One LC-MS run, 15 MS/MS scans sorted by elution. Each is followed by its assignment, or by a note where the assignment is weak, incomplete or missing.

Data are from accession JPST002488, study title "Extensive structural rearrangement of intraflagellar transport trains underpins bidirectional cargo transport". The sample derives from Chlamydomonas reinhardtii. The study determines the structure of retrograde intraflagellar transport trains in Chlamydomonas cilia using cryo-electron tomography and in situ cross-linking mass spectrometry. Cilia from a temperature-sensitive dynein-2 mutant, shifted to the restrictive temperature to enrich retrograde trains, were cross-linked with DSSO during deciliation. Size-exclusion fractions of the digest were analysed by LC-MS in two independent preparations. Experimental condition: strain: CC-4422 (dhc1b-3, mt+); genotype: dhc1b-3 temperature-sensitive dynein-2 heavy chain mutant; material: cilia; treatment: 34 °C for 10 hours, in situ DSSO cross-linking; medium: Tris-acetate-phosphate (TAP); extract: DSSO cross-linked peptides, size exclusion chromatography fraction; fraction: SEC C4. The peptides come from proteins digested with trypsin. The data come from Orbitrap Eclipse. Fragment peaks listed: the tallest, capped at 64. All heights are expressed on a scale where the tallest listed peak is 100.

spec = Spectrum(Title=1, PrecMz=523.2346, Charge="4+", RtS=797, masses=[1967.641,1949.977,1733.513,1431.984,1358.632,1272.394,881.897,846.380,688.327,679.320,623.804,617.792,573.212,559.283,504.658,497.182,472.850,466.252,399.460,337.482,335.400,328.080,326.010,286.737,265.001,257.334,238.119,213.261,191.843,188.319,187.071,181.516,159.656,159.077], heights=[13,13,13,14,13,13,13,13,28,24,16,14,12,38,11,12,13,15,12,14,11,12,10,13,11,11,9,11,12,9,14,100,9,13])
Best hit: AAGEADAEEEGEEEGGKQKR
ID confidence: tentative
Runners-up: none
Interpreted peaks: 466.25: y8++, 559.28: y10++, 623.80: y11++, 679.32: y12-H2O++, 688.33: y12++, 1358.63: y12-NH3

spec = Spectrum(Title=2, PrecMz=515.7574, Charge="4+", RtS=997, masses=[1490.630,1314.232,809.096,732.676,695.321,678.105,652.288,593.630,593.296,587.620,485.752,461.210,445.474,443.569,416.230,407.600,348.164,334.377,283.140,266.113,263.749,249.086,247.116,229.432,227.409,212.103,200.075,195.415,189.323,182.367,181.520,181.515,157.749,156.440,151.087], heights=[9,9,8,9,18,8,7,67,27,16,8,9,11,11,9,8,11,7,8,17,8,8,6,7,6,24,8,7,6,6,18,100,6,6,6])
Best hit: no reliable match

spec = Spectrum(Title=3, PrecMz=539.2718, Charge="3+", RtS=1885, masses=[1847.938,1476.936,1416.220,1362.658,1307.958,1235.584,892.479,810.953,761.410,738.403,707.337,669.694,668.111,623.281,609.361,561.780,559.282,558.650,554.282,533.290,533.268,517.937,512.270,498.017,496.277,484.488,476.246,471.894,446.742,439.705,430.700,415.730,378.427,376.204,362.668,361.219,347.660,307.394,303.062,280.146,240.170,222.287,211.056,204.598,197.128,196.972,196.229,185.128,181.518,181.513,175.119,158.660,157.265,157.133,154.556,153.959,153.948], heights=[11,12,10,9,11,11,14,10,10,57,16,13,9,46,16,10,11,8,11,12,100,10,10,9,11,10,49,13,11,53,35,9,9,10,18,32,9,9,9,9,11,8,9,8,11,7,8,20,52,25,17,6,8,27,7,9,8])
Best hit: no confident match

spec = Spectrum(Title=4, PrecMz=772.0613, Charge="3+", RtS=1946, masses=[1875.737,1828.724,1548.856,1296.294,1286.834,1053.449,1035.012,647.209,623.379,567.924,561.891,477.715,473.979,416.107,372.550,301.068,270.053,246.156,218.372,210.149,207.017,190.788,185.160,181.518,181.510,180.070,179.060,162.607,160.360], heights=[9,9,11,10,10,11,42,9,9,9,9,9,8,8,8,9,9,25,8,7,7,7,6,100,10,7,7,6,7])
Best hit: no reliable match

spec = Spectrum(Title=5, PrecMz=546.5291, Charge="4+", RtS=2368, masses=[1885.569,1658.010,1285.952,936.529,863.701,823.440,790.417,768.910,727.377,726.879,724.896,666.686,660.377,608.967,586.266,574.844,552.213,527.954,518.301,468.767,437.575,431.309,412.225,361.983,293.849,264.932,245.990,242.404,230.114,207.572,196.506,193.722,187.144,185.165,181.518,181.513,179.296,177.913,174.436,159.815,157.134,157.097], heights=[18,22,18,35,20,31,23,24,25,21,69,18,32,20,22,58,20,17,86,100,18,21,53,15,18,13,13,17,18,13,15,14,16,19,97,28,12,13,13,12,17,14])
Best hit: unknown

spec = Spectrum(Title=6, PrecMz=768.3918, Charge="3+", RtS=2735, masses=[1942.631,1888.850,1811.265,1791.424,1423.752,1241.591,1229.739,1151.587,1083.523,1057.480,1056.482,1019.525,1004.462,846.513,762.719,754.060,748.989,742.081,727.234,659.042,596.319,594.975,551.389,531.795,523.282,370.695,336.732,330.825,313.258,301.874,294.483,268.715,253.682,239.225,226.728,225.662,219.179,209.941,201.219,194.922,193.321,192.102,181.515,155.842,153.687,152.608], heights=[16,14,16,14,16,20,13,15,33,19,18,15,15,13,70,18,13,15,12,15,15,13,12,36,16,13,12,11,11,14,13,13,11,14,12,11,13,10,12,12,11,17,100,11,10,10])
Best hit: none found

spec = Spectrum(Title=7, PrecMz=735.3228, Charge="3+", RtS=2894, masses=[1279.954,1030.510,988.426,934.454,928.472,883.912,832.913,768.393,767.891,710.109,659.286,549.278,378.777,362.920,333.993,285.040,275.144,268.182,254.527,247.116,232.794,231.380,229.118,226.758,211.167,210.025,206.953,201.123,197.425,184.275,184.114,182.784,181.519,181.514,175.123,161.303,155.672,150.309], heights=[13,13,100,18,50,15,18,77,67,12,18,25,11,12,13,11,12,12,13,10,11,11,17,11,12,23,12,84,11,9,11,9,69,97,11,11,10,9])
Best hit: no confident match

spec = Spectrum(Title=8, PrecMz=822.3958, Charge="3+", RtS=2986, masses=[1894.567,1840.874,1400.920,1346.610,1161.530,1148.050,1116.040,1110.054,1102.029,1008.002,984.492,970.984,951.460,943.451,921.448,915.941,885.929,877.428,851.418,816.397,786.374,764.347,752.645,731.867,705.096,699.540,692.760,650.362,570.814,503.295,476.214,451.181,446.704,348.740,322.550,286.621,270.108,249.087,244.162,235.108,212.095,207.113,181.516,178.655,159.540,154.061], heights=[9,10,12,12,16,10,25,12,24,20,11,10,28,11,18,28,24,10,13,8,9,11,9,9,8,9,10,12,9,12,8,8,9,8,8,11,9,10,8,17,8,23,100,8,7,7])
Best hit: no confident match

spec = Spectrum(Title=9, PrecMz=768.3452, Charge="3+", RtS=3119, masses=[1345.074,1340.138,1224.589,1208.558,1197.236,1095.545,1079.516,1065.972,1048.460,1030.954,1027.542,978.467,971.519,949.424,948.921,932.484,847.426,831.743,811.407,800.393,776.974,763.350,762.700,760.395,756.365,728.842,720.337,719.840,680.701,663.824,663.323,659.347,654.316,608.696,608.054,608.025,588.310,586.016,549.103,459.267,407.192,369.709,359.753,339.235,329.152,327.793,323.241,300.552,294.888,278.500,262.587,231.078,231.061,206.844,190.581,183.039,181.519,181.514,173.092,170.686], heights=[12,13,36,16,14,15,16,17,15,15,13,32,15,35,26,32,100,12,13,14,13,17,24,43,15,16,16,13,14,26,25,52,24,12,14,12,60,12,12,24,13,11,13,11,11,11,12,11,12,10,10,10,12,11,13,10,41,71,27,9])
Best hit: no confident match
Some peaks fit a peptide that may have been co-isolated: LRLTFGDEYETMSTAEVNAR/3 at m/z 768.37, with 459.27: y4, 588.31: y5, 659.35: y6, 760.40: y7, 847.43: y8, 932.48: b8, 978.47: y9, 1079.52: y10, 1095.55: b9, 1208.56: y11, 1224.59: b10

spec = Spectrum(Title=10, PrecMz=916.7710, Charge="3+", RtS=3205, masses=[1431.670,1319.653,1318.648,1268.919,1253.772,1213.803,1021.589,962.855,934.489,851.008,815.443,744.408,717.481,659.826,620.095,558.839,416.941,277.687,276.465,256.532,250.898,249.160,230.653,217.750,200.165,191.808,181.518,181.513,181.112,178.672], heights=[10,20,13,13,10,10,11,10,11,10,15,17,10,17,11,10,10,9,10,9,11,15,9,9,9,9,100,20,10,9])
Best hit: YIGGDKTYTIC[Carbamidomethyl]GTPDYQAPEVIMR
ID confidence: tentative
Runners-up: none
Interpreted peaks: 249.16: a2, 659.83: y11++, 744.41: y6, 815.44: y7, 1318.65: y11, 1319.65: y11 iso1

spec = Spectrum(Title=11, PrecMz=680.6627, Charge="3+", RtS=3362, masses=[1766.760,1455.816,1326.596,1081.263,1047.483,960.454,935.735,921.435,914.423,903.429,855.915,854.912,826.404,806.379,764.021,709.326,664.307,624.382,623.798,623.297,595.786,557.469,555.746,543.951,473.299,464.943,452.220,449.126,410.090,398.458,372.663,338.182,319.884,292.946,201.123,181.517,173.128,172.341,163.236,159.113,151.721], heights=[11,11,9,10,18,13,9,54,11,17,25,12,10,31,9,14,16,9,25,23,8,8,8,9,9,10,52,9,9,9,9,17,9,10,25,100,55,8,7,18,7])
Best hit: GAGPGNGRGAGQAFARSESHR
ID confidence: doubtful
Runners-up: none
Interpreted peaks: 623.30: y11++, 623.80: y11++ iso1, 855.92: b19-H2O++

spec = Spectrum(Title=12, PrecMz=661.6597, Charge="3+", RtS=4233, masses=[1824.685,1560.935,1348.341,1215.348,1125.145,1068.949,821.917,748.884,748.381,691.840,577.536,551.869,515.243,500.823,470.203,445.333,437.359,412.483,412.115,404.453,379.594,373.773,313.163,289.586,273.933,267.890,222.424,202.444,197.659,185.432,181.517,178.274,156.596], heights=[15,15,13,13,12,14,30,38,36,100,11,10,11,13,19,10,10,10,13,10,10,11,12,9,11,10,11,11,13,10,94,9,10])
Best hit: unknown

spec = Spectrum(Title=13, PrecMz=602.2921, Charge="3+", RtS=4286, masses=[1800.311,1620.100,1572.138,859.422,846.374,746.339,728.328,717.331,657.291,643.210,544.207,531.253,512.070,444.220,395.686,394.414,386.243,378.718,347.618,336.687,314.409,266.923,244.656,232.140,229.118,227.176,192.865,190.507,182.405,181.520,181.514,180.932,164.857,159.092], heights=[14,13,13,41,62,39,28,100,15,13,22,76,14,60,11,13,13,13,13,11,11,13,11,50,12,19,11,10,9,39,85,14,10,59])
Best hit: no peptide assigned
Some peaks fit a peptide that may have been co-isolated: ELGM[Oxidation]DLALVEWSPDGR/3 at m/z 601.96, with 232.14: y2, 444.22: y4, 531.25: y5, 717.33: y6, 746.34: b7, 846.37: y7, 859.42: b8

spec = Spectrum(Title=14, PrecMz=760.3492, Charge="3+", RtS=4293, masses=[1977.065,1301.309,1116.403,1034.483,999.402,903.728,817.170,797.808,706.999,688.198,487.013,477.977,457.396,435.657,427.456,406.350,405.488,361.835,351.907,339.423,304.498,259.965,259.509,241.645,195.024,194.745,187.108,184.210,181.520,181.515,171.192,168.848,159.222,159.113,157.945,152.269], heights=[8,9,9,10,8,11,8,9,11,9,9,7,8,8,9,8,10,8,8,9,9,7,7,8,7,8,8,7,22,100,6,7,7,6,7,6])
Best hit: unassigned

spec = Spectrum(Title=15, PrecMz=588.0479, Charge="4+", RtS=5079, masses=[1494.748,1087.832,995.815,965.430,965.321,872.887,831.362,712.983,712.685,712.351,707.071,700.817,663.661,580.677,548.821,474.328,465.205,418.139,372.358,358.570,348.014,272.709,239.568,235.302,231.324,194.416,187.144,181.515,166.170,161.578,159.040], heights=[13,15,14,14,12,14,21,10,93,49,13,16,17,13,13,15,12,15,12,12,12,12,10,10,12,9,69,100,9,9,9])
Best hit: no reliable match